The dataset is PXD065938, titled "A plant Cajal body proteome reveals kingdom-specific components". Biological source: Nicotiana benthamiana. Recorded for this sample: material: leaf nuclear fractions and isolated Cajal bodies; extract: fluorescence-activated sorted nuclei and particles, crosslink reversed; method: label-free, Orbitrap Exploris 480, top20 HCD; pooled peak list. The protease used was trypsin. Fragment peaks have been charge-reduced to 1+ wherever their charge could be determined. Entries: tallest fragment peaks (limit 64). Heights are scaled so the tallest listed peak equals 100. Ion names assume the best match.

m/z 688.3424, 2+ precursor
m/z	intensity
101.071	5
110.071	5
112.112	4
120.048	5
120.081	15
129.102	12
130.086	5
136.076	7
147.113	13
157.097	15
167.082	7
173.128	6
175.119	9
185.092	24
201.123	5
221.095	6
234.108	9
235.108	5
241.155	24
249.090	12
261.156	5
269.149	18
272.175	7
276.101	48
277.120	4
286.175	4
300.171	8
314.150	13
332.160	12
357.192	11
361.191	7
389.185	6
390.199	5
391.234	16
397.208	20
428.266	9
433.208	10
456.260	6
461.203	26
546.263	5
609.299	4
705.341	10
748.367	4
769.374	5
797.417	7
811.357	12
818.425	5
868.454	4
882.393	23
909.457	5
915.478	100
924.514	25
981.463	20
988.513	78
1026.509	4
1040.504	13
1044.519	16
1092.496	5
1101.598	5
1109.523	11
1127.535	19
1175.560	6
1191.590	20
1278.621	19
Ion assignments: 147.11 = y1 +K; 705.34 = y7; 818.43 = y8 +L; 915.48 = y9 +P; 1044.52 = y10 +E; 1191.59 = y11 +F; 1278.62 = y12 +S; 185.09 = b2 +PS; 332.16 = b3 +F; 461.20 = b4 +E; 129.10 = y1-H2O; 130.09 = y1-NH3; 201.12 = y2-NH3; 1026.51 = y10-H2O; 167.08 = b2-H2O; 314.15 = b3-H2O; 157.10 = a2; 433.21 = a4; 120.08 = imm. F
ID: PSFEPLSAEEAAK (99%)
Modified residues: none; Calculated mass: 1374.6667 Da; Precursor mass error: +2.6 ppm; Share of listed intensity explained: 39%; Backbone bonds with an ion: 7 of 12; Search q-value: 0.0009; Measured neutral mass: 1374.670 Da